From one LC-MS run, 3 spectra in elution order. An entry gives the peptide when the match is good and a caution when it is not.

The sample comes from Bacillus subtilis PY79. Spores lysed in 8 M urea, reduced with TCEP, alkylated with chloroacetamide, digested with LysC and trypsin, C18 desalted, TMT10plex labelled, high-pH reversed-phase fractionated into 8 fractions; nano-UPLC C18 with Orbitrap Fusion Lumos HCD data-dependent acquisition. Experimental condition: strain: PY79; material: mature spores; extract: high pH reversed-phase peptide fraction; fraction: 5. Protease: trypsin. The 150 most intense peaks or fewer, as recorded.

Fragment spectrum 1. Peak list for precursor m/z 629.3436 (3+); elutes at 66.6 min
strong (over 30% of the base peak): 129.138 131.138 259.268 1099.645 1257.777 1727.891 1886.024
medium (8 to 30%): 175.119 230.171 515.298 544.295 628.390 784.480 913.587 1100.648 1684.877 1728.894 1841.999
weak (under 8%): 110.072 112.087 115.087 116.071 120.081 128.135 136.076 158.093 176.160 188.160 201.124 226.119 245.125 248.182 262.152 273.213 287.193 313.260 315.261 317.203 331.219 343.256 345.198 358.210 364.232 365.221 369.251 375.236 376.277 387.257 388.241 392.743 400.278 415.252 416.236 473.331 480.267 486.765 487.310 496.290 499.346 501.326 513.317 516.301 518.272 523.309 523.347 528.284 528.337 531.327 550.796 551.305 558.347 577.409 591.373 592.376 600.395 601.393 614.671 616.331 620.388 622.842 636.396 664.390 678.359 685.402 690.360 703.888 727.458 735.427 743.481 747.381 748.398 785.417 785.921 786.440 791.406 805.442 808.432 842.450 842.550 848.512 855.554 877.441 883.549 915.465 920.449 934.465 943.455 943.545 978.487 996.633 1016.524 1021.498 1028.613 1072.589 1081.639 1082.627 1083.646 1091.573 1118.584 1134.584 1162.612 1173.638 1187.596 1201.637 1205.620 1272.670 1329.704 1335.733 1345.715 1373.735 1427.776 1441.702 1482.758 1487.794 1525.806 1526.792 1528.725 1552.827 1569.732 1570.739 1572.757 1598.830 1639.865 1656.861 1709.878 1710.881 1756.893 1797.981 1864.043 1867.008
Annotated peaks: 175.119 (y1 +R), 513.317 (y4 +PQL), 685.402 (y6 +AT), 1335.733 (y12), 703.888 (y13^2 +A), 785.417 (y14^2 +Y), 317.203 (b1 +[+229.1629]-S), 480.267 (b2 +Y), 551.305 (b3 +A), 664.390 (b4 +I), 735.427 (b5 +A), 848.512 (b6 +I), 1201.637 (b9 +TE[+21.9819]T), 1272.670 (b10 +A), 1598.830 (b13 +TPQ), 158.093 (y1-NH3), 496.290 (y4-NH3), 920.449 (y8-NH3), 1021.498 (y9-NH3), 1134.584 (y10-NH3), 1205.620 (y11-NH3), 523.309 (a3), 636.396 (a4), 1173.638 (a9), 1886.024 (precursor), 112.087 (imm. R-NH3), 136.076 (imm. Y), 230.171 (whole tag), 128.135 (reporter), 129.138 (reporter), 131.138 (reporter)
Leading candidate: [+229.1629]-SYAIAITETATPQLR plus a sodium ion in place of a proton (+21.982 Da), site not determined
P(correct): 0.40
Neutral mass: 1885.009 Da

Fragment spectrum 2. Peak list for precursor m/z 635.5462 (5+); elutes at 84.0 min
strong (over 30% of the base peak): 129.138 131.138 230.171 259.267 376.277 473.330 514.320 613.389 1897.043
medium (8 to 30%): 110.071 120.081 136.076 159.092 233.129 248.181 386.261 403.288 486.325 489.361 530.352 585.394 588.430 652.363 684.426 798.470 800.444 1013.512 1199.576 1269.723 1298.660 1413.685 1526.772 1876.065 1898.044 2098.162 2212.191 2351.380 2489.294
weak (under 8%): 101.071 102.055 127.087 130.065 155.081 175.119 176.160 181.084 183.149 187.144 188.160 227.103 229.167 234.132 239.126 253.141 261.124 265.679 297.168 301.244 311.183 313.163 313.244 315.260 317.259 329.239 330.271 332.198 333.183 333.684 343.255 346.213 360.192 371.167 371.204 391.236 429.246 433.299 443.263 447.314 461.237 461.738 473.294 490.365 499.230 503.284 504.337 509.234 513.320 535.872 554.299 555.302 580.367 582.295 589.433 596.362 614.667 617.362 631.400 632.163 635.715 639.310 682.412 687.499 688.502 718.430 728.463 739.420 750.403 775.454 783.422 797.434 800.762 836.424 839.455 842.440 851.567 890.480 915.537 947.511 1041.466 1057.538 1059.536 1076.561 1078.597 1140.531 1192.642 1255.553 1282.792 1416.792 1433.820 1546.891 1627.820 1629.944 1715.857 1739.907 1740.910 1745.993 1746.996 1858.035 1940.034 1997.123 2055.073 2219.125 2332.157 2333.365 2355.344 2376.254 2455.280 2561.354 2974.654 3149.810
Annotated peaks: 376.277 (y1 +K[+229.1629]), 473.330 (y2 +P), 530.352 (y3 +G), 265.679 (y3^2), 631.400 (y4 +T), 718.430 (y5 +S), 775.454 (y6 +G), 1013.512 (y8 +TD[+21.9819]), 1298.660 (y10 +VW), 1413.685 (y11 +D), 1526.772 (y12 +L), 1627.820 (y13 +T), 2098.162 (y15 +K[+229.1629]L), 2376.254 (y17 +YD), 2561.354 (y19 +AN), 329.239 (b1 +[+229.1629]-V), 386.261 (b2 +G), 514.320 (b3 +Q), 613.389 (b4 +V), 684.426 (b5 +A), 798.470 (b6 +N), 1076.561 (b8 +YD), 1433.820 (b9 +K[+229.1629]), 1546.891 (b10 +L), 1876.065 (b13 +TLD), 513.320 (y3-NH3), 596.362 (b4-NH3), 1059.536 (b8-NH3), 1416.792 (b9-NH3), 1629.944 (b11-H2O), 301.244 (a1), 486.325 (a3), 585.394 (a4), 127.087 (internal GP-CO), 155.081 (internal GP), 473.294 (internal DK[+229.1629]), 750.403 (internal NYDK[+229.1629]), 101.071 (imm. Q), 136.076 (imm. Y), 159.092 (imm. W), 230.171 (whole tag), 129.138 (reporter), 131.138 (reporter)
Leading candidate: [+229.1629]-VGQVANYDK[+229.1629]LTLDVWTDGSTGPK[+229.1629], carrying a sodium ion in place of a proton (+21.982 Da) at an undetermined site
P(correct): 0.90
Neutral mass: 3172.695 Da

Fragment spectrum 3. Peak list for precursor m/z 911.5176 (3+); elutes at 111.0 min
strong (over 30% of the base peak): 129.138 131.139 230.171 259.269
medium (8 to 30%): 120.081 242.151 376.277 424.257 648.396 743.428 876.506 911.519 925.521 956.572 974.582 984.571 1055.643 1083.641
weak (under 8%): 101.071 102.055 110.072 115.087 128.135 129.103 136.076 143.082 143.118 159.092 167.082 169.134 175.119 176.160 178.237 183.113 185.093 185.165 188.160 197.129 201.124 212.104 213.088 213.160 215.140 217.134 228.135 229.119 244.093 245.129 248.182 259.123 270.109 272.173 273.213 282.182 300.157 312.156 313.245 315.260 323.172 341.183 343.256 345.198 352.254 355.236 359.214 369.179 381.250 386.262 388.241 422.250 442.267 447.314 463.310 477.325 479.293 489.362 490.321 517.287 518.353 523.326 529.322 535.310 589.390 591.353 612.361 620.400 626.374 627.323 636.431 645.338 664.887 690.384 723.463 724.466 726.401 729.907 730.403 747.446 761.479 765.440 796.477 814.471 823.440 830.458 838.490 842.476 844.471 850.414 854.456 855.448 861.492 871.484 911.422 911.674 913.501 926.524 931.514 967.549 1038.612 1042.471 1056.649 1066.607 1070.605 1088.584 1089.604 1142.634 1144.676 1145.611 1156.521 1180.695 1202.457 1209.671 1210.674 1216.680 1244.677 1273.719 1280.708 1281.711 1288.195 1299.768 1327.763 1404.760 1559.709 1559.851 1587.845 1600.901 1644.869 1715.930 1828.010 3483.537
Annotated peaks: 747.446 (y4), 861.492 (y5 +N), 974.582 (y6 +L), 1144.676 (y8 +GL), 1273.719 (y9 +E), 1404.760 (y10 +M), 359.214 (b1 +[+229.1629]-E), 743.428 (b4 +LRD), 871.484 (b5 +Q), 984.571 (b6 +L), 1083.641 (b7 +V), 1180.695 (b8 +P), 1327.763 (b9 +F), 729.907 (b10^2 +M), 1587.845 (b11 +E), 1644.869 (b12 +G), 844.471 (y5-NH3), 956.572 (y6-H2O), 726.401 (b4-NH3), 854.456 (b5-NH3), 967.549 (b6-NH3), 1066.607 (b7-NH3), 1055.643 (a7), 1299.768 (a9), 1559.851 (a11), 300.157 (internal EGL), 101.071 (imm. Q), 102.055 (imm. E), 120.081 (imm. F), 230.171 (whole tag), 128.135 (reporter), 129.138 (reporter), 131.139 (reporter), 730.403 (b10^2+i), 1056.649 (a7+i)
Leading candidate: [+229.1629]-ELRDQLVPFMEGLLNK[+229.1629]EEI isolated at M+1
P(correct): 0.85
Mods: a TMT 6/10/11-plex tag on the N-terminus and a TMT 6/10/11-plex tag on K16
Cleavages seen: 13 of 18
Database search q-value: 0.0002
Neutral mass: 2731.531 Da (M+1 peak)